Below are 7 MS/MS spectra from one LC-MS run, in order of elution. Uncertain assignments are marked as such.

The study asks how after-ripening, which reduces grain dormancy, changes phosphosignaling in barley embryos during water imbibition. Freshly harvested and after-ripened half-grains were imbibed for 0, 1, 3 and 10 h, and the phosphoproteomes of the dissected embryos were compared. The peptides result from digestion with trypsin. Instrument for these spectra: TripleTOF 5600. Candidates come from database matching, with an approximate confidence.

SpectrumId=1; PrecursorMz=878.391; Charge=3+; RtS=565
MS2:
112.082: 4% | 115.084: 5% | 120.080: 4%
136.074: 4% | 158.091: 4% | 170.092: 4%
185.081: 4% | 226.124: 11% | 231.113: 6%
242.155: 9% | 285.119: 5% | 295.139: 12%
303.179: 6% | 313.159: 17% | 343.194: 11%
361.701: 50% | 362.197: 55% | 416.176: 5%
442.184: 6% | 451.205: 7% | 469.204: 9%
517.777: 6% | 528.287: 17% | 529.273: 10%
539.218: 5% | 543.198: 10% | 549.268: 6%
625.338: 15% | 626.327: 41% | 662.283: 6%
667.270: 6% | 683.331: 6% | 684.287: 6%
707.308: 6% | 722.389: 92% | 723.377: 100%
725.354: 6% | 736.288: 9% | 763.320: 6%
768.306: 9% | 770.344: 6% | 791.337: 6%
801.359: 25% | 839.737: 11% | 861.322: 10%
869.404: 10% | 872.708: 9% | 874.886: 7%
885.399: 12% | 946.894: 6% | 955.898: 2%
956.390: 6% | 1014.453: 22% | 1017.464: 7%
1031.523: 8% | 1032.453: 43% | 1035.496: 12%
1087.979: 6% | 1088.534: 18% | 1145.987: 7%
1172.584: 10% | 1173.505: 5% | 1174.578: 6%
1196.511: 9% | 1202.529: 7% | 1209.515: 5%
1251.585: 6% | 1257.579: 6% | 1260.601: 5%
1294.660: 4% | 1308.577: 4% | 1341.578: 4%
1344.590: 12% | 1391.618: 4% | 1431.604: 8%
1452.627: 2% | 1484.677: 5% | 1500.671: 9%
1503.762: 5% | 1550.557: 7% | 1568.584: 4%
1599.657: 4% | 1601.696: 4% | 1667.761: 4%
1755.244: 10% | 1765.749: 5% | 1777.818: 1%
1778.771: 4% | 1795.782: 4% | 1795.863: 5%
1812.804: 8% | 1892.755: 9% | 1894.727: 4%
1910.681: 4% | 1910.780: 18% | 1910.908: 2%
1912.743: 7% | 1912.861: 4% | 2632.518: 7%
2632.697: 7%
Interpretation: IQTPQDSDFPQSSSPS[Phospho]Q[Deamidated]PPPQQR [more likely than not, 65%]; IQTPQDSDFPQSSSPS[Phospho]QPPPQ[Deamidated]QR [less likely, 15%]; IQTPQDSDFPQSSS[Phospho]PSQPPPQQR at M+1 [less likely, 5%]; other [less likely, 15%]
Observed mass: 2632.151 Da
What each peak is (top candidate):
303.18 y2
528.29 y4
625.34 y5
722.39 y6
361.70 y6^2
1202.53 y10
1601.70 y14
801.36 y14^2
874.89 y15^2
1145.99 y20^2
1196.51 y21^2
343.19 b3
683.33 b6
885.40 b8
1032.45 b9
1257.58 b11
1344.59 b12
158.09 y1-NH3
1014.45 b9-H2O
1500.67 b14-H2O
1894.73 b17-NH3
872.71 parent-NH3^3
120.08 immonium F

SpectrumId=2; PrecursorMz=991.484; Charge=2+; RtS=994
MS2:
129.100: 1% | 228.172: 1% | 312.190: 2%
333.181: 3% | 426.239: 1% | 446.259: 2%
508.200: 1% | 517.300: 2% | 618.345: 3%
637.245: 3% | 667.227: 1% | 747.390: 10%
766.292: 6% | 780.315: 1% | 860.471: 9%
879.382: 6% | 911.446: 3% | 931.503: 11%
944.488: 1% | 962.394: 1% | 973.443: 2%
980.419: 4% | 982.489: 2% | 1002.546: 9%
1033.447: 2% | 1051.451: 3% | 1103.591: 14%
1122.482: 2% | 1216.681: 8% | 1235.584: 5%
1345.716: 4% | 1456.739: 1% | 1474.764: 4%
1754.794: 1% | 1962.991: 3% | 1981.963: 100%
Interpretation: VKC[Trioxidation]EEELTAAIETALGEK [highly likely, 90%]
Modified residues: trioxidation on C3
Bond coverage: 13 of 17
Observed mass: 1980.953 Da
What each peak is:
333.18 y3
446.26 y4
517.30 y5
618.35 y6
747.39 y7
860.47 y8
931.50 y9
1002.55 y10
1103.59 y11
1216.68 y12
1345.72 y13
1474.76 y14
1754.79 y16
228.17 b2
508.20 b4
637.25 b5
766.29 b6
879.38 b7
980.42 b8
1051.45 b9
1122.48 b10
1235.58 b11
1456.74 y14-H2O
962.39 b8-H2O
1033.45 b9-H2O
982.49 parent-H2O^2
1981.96 parent

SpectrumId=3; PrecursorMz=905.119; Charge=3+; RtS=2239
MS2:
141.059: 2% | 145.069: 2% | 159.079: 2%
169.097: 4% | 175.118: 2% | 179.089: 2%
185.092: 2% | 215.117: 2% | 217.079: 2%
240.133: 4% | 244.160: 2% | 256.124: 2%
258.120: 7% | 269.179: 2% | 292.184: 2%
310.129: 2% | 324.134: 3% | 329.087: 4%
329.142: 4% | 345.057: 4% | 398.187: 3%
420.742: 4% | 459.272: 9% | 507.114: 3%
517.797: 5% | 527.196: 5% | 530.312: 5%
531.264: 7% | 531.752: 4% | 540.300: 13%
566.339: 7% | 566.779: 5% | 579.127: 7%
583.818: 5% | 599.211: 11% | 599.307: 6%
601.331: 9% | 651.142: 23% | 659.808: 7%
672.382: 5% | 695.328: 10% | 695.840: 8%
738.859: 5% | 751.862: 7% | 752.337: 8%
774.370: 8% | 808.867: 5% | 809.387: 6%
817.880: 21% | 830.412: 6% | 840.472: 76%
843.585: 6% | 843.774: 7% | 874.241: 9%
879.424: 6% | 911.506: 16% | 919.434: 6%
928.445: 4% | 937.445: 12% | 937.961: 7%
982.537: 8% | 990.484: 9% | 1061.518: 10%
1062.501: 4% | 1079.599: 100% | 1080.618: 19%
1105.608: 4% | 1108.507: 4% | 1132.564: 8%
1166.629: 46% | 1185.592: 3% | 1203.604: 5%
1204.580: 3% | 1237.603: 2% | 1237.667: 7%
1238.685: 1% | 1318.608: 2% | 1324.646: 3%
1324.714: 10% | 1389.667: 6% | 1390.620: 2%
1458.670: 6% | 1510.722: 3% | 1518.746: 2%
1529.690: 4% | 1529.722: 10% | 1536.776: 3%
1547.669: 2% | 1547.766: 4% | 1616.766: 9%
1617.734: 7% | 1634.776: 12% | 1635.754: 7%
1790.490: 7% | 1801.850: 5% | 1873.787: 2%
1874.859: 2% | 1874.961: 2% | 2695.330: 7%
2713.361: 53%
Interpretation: LGLRGS[Phospho]PSAAAAADASASPAAPAAAAGGLGR [highly likely, 90%]; LGLRGSPS[Phospho]AAAAADASASPAAPAAAAGGLGR [less likely, 10%]
The site of the modification is ambiguous.
Modified residues: phosphorylation on S6
Bond coverage: 18 of 30
Observed mass: 2712.335 Da
What each peak is (top candidate):
175.12 y1
459.27 y5
530.31 y6
601.33 y7
672.38 y8
840.47 y10
420.74 y10^2
911.51 y11
982.54 y12
1079.60 y13
540.30 y13^2
1166.63 y14
583.82 y14^2
1237.67 y15
1324.71 y16
919.43 b9
990.48 b10
1061.52 b11
531.26 b11^2
1132.56 b12
566.78 b12^2
1203.60 b13
1318.61 b14
659.81 b14^2
1389.67 b15
695.33 b15^2
738.86 b16^2
774.37 b17^2
1634.78 b18
817.88 b18^2
937.45 b21^2
215.12 y2-NH3
566.34 b6-H3PO4
517.80 b12-H3PO4^2
1105.61 b13-H3PO4
1185.59 b13-H2O
1458.67 b16-H2O
1529.72 b17-H2O
1536.78 b18-H3PO4
1616.77 b18-H2O
1617.73 b18-NH3
808.87 b18-H2O^2
928.45 b21-H2O^2
2713.36 parent
169.10 internal-PA
185.09 internal-PS

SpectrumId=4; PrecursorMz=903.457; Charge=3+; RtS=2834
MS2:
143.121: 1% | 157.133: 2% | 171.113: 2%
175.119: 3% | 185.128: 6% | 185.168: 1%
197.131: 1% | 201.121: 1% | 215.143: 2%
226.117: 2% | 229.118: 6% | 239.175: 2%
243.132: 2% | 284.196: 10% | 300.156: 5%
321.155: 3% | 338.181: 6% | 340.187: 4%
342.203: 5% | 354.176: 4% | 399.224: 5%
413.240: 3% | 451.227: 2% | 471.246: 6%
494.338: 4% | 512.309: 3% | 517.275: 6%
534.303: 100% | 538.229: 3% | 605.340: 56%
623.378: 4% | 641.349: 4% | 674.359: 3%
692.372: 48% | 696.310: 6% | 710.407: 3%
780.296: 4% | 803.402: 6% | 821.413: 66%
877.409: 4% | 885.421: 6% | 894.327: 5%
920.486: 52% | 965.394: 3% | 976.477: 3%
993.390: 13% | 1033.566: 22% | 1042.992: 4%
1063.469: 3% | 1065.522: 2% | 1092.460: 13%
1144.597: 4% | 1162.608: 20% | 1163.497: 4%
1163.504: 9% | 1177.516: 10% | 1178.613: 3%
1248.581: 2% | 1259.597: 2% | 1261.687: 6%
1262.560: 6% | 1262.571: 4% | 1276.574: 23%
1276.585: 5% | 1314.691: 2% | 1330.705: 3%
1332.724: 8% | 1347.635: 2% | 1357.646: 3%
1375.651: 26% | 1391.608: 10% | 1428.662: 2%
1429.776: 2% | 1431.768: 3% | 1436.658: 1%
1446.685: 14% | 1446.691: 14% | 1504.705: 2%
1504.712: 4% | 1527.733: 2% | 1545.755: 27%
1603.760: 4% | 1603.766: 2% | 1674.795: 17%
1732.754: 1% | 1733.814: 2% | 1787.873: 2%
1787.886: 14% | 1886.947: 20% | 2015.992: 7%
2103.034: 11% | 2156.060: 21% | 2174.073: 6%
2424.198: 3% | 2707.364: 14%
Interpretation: ALVPLESS[Phospho]ADNVVAVELVESAPVYR at M+1 [highly likely, 95%]
Modified residues: phosphorylation on S8
Bond coverage: 20 of 24
Observed mass: 2707.349 Da (M+1 peak)
What each peak is:
175.12 y1
338.18 y2
534.30 y4
605.34 y5
692.37 y6
821.41 y7
920.49 y8
1033.57 y9
1162.61 y10
1261.69 y11
1332.72 y12
1431.77 y13
1042.99 y19^2
2424.20 y22
185.13 b2
284.20 b3
494.34 b5
623.38 b6
710.41 b7
877.41 b8
1063.47 b10
1177.52 b11
1276.59 b12
1375.65 b13
1446.69 b14
1545.76 b15
1674.80 b16
1787.89 b17
1886.95 b18
2015.99 b19
2103.03 b20
2174.07 b21
321.16 y2-NH3
517.28 y4-NH3
674.36 y6-H2O
803.40 y7-H2O
1144.60 y10-H2O
1314.69 y12-H2O
1178.61 b12-H3PO4
1357.65 b13-H2O
1428.66 b14-H2O
1527.73 b15-H2O
2156.06 b21-H2O
157.13 a2
1248.58 a12
2707.36 parent
171.11 internal-VA
229.12 internal-VE
243.13 internal-LE
300.16 internal-AVE
340.19 internal-PLE
342.20 internal-VEL
399.22 internal-VAVE
413.24 internal-AVEL
471.25 internal-ELVE

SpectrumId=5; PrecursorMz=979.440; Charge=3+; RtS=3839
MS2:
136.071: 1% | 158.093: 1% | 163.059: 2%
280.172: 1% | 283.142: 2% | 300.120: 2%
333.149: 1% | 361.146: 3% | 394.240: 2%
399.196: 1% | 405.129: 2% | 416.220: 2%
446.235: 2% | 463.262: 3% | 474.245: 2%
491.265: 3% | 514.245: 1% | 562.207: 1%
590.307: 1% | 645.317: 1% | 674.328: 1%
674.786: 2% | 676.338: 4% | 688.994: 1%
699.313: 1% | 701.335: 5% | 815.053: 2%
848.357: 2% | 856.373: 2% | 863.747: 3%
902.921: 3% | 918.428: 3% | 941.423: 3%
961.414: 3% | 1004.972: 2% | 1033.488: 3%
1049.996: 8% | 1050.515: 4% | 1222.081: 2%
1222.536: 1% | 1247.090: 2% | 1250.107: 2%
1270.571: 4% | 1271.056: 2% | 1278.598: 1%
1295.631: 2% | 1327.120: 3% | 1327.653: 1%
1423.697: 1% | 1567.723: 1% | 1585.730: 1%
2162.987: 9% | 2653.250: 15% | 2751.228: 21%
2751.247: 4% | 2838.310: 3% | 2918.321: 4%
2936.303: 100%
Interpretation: NAPGGPLS[Phospho]PGGFSVNRPGTGGMM[Oxidation]PGMPGSR [about even, 45%]; NAPGGPLS[Phospho]PGGFSVNRPGTGGM[Oxidation]MPGMPGSR [less likely, 35%]; NAPGGPLS[Phospho]PGGFSVNRP[Oxidation]GTGGMMPGMPGSR [less likely, 10%]
The site of the modification is ambiguous.
Observed mass: 2935.298 Da
What each peak is (top candidate):
416.22 y4
701.34 y7
674.79 y14^2
902.92 y18^2
1004.97 y20^2
1033.49 y21^2
2162.99 y22
1270.57 y25^2
2751.23 y28
941.42 y29^3
283.14 b3
399.20 y4-NH3
961.41 y9-H2O
1250.11 y26-H3PO4^2
1278.60 y27-H3PO4^2
2653.25 y28-H3PO4
1327.12 y28-H3PO4^2
676.34 b8-H3PO4
158.09 a2
2936.30 parent

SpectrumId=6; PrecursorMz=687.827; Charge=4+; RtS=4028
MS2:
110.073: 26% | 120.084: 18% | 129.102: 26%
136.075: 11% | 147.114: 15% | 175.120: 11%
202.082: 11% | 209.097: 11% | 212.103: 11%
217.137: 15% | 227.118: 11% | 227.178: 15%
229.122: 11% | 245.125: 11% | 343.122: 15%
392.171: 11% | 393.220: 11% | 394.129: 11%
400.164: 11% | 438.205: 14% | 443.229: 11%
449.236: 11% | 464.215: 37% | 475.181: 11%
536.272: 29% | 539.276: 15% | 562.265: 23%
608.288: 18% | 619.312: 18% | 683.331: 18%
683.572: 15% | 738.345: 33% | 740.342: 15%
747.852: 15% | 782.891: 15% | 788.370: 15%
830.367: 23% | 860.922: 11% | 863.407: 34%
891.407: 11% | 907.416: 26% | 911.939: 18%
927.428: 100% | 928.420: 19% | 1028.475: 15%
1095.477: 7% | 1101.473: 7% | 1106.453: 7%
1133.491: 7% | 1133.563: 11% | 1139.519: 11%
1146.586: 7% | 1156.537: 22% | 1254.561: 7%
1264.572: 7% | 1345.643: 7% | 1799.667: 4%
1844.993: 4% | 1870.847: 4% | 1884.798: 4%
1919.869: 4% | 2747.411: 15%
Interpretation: TKYDDFHLLN[Deamidated]GSTVQTPFM[Oxidation]SSTNK [highly likely, 85%]; other [less likely, 15%]
Modified residues: deamidation on N10 and oxidation on M19
Bond coverage: 9 of 23
Observed mass: 2747.279 Da
What each peak is:
147.11 y1
449.24 y4
536.27 y5
830.37 y7
927.43 y8
464.22 y8^2
1028.48 y9
1156.54 y10
393.22 b3
1133.56 b9
860.92 b15^2
738.35 b19^3
129.10 y1-H2O
1139.52 y10-NH3
788.37 b14-NH3^2
683.33 parent-H2O^4
683.57 parent-NH3^4
227.18 internal-LL
394.13 internal-YDD
400.16 internal-DFH
110.07 immonium H
120.08 immonium F
136.08 immonium Y

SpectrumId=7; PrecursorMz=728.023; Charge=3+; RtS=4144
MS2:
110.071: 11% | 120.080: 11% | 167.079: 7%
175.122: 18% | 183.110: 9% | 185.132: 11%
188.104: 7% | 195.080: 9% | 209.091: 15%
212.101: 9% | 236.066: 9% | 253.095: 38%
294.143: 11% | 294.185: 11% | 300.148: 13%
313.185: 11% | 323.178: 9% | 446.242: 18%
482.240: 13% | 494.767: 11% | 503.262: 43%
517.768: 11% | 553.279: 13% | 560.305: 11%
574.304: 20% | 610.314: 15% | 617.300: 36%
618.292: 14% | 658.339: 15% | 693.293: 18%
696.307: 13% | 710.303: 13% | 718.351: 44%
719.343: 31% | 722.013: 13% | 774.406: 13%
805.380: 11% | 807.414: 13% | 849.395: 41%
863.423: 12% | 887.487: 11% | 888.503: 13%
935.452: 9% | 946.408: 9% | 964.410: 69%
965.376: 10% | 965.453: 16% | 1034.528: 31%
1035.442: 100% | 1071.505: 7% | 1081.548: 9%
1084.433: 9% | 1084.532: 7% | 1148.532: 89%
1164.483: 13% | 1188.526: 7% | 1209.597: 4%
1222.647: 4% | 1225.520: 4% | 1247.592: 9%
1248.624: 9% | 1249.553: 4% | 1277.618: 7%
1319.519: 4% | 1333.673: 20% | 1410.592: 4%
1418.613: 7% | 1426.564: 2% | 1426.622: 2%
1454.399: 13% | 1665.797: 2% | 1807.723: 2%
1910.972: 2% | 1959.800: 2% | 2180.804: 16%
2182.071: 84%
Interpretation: DHTKPVQ[Deamidated]QVLADMTNGGVDR [highly likely, 85%]; DHTKPVQQ[Deamidated]VLADMTNGGVDR [less likely, 10%]
The site of the modification is ambiguous.
Modified residues: deamidation on Q7
Bond coverage: 14 of 19
Observed mass: 2181.047 Da
What each peak is (top candidate):
175.12 y1
446.24 y4
503.26 y5
617.30 y6
718.35 y7
849.40 y8
964.41 y9
1035.44 y10
1148.53 y11
1247.59 y12
610.31 y17^3
253.10 b2
482.24 b4
807.41 b7
935.45 b8
1034.53 b9
517.77 b9^2
574.30 b10^2
1333.67 b12
300.15 y6-H2O^2
946.41 y9-H2O
658.34 b12-H2O^2
722.01 parent-H2O^3
2182.07 parent
110.07 immonium H